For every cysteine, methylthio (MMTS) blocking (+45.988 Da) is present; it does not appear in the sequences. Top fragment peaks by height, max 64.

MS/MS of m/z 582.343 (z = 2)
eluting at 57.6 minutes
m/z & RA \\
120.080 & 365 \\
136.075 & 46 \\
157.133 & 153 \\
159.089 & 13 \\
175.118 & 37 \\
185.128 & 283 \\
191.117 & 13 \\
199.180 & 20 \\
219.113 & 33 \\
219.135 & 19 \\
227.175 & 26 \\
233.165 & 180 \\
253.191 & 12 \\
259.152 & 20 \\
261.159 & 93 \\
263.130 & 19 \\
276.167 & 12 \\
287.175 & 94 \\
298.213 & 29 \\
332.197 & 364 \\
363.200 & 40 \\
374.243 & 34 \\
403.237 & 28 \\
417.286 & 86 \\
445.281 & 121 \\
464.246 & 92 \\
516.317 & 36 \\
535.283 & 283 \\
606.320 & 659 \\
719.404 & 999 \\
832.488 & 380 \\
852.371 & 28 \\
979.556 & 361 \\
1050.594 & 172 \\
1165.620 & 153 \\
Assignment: IAFILAATSTR
Assignment confidence: very high, 99%
Alternative assignments: n/a
Modified residues: none
Calculated mass: 1162.6710 Da
Matched intensity: 91%
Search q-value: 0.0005
Source protein: Vitellogenin-like (AOXY_G13922, A0AAD8G1Q3)
Residues: 1423-1433
Observed mass: 1162.671 Da
Order not shown by the fragments: none
Ion assignments: 719.40 (y(7)), 606.32 (y(6)), 832.49 (y(8)), 120.08 (imm. F), 332.20 (b(3)), 979.56 (y(9)), 185.13 (b(2)), 535.28 (y(5)), 233.17 (int. FI-CO), 1050.59 (y(10)), 157.13 (a(2)), 445.28 (b(4)), 261.16 (int. FI), 464.25 (y(4)), 417.29 (a(4)), 363.20 (y(3)), 175.12 (y(1)), 374.24 (int. FIL), 219.11 (int. AF), 298.21 (int. ILA), 227.18 (int. IL), 199.18 (int. IL-CO), 191.12 (int. AF-CO), 276.17 (y(2))

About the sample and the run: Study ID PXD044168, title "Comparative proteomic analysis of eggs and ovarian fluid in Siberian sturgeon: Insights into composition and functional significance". The sample was prepared from Acipenser baerii. Comparative proteomic study of eggs and ovarian fluid collected from the same five hormonally stimulated Siberian sturgeon females in the spawning season. The aim was to characterise the protein composition of both materials and identify differentially abundant proteins and their functions. Proteolytic enzyme: trypsin. Analysis was carried out on Orbitrap Exploris 480.